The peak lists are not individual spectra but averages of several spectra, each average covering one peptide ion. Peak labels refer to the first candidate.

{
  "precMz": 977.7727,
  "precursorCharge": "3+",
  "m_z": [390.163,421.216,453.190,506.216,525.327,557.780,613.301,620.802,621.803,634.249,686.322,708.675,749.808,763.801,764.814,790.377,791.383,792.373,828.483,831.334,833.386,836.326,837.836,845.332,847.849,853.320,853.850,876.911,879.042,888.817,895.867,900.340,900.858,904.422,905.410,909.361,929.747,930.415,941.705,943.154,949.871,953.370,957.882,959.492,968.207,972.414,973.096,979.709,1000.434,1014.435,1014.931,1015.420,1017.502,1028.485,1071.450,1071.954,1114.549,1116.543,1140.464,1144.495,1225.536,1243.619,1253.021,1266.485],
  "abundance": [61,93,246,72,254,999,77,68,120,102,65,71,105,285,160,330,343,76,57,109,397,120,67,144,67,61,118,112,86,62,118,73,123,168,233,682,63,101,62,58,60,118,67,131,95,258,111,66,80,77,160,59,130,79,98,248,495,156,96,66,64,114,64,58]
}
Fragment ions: 557.780 (y10 2+), 613.301 (y11-NH3 2+), 621.803 (y11 2+), 763.801 (b14 2+), 790.377 (y7), 833.386 (y14 2+), 836.326 (b15-H2O 2+), 845.332 (b15 2+), 876.911 (y15 2+), 900.340 (b16-H2O 2+), 900.858 (b16-NH3 2+), 904.422 (y8), 909.361 (b16 2+), 929.747 (y24 3+), 953.370 (b9), 957.882 (b17 2+), 1014.435 (b18 2+), 1014.931 (b18 2+ iso1), 1015.420 (b18 2+ iso2), 1017.502 (y9), 1071.450 (b19 2+), 1114.549 (y10), 1144.495 (y20 2+), 1266.485 (b12)
Possible sequences: {"SGPELC[Carbamidomethyl]GHDPESPYYQPLNPC[Carbamidomethyl]ISGTR": "strong"}
Modifications: carbamidomethylation on C6 and carbamidomethylation on C21 | Calculated mass: 2930.2963 Da | Intensity explained: 53% | Bond coverage: 11 of 25 | Order taken from the database: S1-G2, P3-C6, G7-D9, P10-E11, P13-Y14, P20-R26

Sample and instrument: Organism: Zea mays. MS/MS fragmentation: CID.